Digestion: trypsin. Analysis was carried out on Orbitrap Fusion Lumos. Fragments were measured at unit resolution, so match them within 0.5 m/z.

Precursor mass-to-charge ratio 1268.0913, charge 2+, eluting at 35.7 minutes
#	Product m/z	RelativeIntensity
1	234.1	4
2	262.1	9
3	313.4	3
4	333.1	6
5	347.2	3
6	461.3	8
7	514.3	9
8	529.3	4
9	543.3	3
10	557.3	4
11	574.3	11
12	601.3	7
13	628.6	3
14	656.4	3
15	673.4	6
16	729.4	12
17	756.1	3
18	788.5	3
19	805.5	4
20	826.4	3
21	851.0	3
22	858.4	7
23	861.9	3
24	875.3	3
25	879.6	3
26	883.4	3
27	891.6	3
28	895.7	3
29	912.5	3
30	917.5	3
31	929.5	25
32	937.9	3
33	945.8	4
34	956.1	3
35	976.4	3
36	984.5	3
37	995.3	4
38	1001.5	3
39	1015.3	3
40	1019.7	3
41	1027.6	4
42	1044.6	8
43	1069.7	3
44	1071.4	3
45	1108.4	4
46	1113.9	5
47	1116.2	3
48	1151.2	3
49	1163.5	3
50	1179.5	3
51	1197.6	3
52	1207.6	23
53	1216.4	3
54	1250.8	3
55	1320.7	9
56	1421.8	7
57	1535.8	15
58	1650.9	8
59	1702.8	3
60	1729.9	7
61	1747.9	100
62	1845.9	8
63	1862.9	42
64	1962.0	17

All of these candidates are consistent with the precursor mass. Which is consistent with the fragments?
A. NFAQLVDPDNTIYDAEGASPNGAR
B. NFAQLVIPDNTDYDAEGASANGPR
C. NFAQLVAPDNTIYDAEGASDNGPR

Option A, NFAQLVDPDNTIYDAEGASPNGAR.

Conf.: 0.99
Explained peaks:
- y(5), 514.3
- y(6), 601.3
- y(8), 729.4
- y(9), 858.4
- y(10), 929.5
- y(11), 1044.6
- y(12), 1207.6
- y(13), 1320.7
- y(14), 1421.8
- y(15), 1535.8
- y(16), 1650.9
- y(17), 1747.9
- y(18), 1862.9
- y(19), 1962.0
- b(2), 262.1
- b(3), 333.1
- b(4), 461.3
- b(5), 574.3
- b(6), 673.4
- b(7), 788.5
- y(10)-NH3, 912.5
- y(11)-NH3, 1027.6
- y(17)-H2O, 1729.9
- b(5)-NH3, 557.3
- b(6)-NH3, 656.4
- b(11)-H2O, 1197.6
- a(2), 234.1